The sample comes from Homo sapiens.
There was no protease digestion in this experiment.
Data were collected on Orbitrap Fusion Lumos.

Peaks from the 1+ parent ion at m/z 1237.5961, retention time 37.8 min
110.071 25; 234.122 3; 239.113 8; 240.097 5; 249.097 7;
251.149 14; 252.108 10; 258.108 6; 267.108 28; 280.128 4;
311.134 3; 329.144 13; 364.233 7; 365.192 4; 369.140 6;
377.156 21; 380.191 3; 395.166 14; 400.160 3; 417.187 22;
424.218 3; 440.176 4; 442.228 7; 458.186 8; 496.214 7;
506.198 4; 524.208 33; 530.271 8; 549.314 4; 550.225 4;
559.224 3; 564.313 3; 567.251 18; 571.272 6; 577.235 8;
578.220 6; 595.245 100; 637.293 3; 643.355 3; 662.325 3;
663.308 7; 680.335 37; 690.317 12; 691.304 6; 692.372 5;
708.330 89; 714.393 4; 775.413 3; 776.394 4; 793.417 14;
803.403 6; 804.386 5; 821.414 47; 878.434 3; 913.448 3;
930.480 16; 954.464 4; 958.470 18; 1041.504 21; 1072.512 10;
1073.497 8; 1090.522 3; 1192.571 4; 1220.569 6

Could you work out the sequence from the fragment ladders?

The neutral mass is 1236.589 Da for the 1+ precursor at m/z 1237.5961.

The y series goes from the C-terminus, and its starting value is water plus a proton (19.018):
y2 280.128: +261.110 = a gap, perhaps F + N
y3 417.187: +137.059 = H
y4 530.271: +113.084 = L/I
y5 643.355: +113.084 = L/I
y6 714.393: +71.038 = A
Difference between MH+ and the last y ion: 523.20 = an unread stretch

b series read N-terminus first; origin at a proton (1.007):
b2 267.108: +266.101 = a gap, perhaps E + H
b3 395.166: +128.058 = Q
b4 524.208: +129.042 = E
b5 595.245: +71.037 = A
b6 708.330: +113.085 = L/I
b7 821.414: +113.084 = L/I
b8 958.470: +137.056 = H
b9 1072.512: +114.042 = N
Last b -> MH+ - H2O (whole peptide): 147.07 = F

Partial sequence: [266.101 Da]QEALLHNF. I and L are not distinguished.

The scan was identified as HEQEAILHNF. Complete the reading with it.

HE weighs 266.102, for the gap of 266.101.
Peptide mass: 1236.589 Da (calculated).

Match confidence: confident
Peak identities: [(595.245, "b5"), (708.330, "b6"), (821.414, "b7"), (680.335, "a6"), (524.208, "b4"), (267.108, "b2"), (110.071, "H immonium"), (417.187, "y3"), (567.251, "a5"), (958.470, "b8"), (930.480, "a8"), (251.149, "LH internal"), (793.417, "a7"), (395.166, "b3"), (329.144, "QEA internal"), (690.317, "b6-H2O"), (252.108, "HN internal"), (1072.512, "b9"), (530.271, "y4"), (577.235, "b5-H2O"), (239.113, "a2"), (458.186, "EQEA internal"), (496.214, "a4"), (364.233, "ILH internal"), (442.228, "QEAI internal"), (258.108, "EQ internal"), (578.220, "b5-NH3"), (1220.569, "precursor-NH3"), (691.304, "b6-NH3"), (803.403, "b7-H2O"), (804.386, "b7-NH3"), (240.097, "EQ-H2O internal"), (365.192, "LHN internal"), (714.393, "y6"), (280.128, "y2"), (954.464, "y8-NH3"), (311.134, "QEA-H2O internal"), (643.355, "y5")]